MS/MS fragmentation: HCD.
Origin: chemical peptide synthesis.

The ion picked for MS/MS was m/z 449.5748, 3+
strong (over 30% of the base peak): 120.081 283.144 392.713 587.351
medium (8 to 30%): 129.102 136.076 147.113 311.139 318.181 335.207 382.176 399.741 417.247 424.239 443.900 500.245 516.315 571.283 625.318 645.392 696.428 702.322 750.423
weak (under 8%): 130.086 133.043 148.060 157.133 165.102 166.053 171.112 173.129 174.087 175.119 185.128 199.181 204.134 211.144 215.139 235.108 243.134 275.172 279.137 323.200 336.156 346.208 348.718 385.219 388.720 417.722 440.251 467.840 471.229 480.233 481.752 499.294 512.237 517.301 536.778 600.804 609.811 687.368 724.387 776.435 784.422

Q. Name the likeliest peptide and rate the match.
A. RIDDAMKELQK
Posterior probability: 0.99
Lower-ranked matches: nothing close

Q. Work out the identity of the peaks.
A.
129.102 → y1-H2O
130.086 → y1-NH3
147.113 → y1
275.172 → y2
323.200 → y5++
385.219 → b3
388.720 → y6++
424.239 → y7++
443.900 → precursor-NH3+++
471.229 → b8-H2O++
480.233 → b8++
481.752 → y8++
500.245 → b4
517.301 → y4
536.778 → b9++
571.283 → b5
600.804 → b10++
645.392 → y5
702.322 → b6
776.435 → y6

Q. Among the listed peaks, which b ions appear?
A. b3, b4, b5, b6, b8, b9 and b10.

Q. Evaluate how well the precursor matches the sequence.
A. Since the calculated m/z is 449.5747, the error works out to +0.1 ppm.

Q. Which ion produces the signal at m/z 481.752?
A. m/z 481.752 is labelled y8++, which refers to the last 8 residues (DAMKELQK), charge 2+.